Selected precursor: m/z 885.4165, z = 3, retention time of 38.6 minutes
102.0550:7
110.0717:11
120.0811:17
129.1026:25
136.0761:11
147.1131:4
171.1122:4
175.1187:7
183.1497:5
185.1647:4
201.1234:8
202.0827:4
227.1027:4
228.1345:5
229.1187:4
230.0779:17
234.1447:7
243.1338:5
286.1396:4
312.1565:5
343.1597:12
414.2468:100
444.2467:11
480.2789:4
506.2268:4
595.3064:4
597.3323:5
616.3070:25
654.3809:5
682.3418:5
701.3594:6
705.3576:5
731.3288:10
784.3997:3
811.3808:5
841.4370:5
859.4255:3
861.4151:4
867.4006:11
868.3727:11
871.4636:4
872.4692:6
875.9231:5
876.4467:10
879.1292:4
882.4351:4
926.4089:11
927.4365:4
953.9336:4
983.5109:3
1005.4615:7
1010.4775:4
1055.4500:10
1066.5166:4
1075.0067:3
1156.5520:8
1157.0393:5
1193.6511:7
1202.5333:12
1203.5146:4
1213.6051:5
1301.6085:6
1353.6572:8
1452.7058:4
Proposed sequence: DNLYELGQKYEVFEDESDFVSK
Chance of being right: 0.99
Modified residues: none; Theoretical neutral mass: 2653.2072 Da; Mass error: +7.7 ppm; Bonds covered: 16 of 21; Source protein: RNA 2'-O-methyl modification protein (NOP5/NOP56) (MMP0596, Q6LZM8); Species: Methanococcus maripaludis; Neutral mass: 2653.228 Da; Order not shown by the fragments: D1-N2, G7-Q8, K9-E11, F19-V20
Peak assignments: 147.1131 y1; 234.1447 y2; 480.2789 y4; 595.3064 y5; 682.3418 y6; 811.3808 y7; 926.4089 y8; 1055.4500 y9; 1202.5333 y10; 1301.6085 y11; 861.4151 y14 2+; 953.9336 y16 2+; 1010.4775 y17 2+; 1075.0067 y18 2+; 1156.5520 y19 2+; 230.0779 b2; 343.1597 b3; 506.2268 b4; 1353.6572 b11; 1452.7058 b12; 129.1026 y1-H2O; 731.3288 b6-NH3; 202.0827 a2; 102.0550 immonium E; 120.0811 immonium F; 136.0761 immonium Y

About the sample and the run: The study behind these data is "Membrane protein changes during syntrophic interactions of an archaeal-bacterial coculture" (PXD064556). Species in the dataset: Nitratidesulfovibrio vulgaris str. Hildenborough and Methanococcus maripaludis S2. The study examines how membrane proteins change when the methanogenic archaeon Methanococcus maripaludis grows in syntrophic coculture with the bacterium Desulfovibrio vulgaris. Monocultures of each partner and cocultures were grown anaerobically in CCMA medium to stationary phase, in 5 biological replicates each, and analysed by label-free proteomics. Experimental condition: treatment: monoculture; material: whole cells; medium: CCMA medium, anaerobic, 37 °C; time: stationary phase. The digestion used trypsin. Run on Orbitrap Exploris 480, fragmented with HCD.